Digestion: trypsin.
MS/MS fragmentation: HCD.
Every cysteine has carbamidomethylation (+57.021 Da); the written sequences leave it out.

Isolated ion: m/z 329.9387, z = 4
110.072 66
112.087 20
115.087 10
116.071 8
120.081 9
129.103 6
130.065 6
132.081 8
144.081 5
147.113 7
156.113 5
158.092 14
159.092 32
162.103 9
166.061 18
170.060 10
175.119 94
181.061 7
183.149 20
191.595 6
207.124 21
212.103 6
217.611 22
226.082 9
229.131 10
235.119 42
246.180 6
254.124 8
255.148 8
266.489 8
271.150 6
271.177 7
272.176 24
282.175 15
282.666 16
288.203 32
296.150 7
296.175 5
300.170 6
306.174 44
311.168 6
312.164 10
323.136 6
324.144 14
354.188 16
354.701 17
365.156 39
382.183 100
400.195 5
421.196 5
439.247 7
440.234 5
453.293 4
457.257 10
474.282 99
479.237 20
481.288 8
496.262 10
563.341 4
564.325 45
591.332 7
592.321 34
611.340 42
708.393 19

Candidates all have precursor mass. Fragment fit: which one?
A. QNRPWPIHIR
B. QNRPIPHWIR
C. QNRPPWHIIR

Choice B, QNRPIPHWIR.

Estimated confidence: confident, 99%
Explained peaks:
- 175.119: y1
- 288.203: y2
- 474.282: y3
- 611.340: y4
- 306.174: y4(2+)
- 708.393: y5
- 354.701: y5(2+)
- 496.262: b4
- 158.092: y1-17
- 271.177: y2-17
- 457.257: y3-17
- 229.131: y3-17(2+)
- 226.082: b2-17
- 382.183: b3-17
- 191.595: b3-17(2+)
- 479.237: b4-17
- 591.332: b5-18
- 592.321: b5-17
- 296.175: b5-18(2+)
- 207.124: int(PH-28)
- 235.119: int(PH)
- 271.150: int(NR)
- 272.176: int(WI-28)
- 296.150: int(HW-28)
- 300.170: int(WI)
- 324.144: int(HW)
- 421.196: int(PHW)
- 481.288: int(NRPI)
- 110.072: imm. H
- 112.087: imm. R-17
- 159.092: imm. W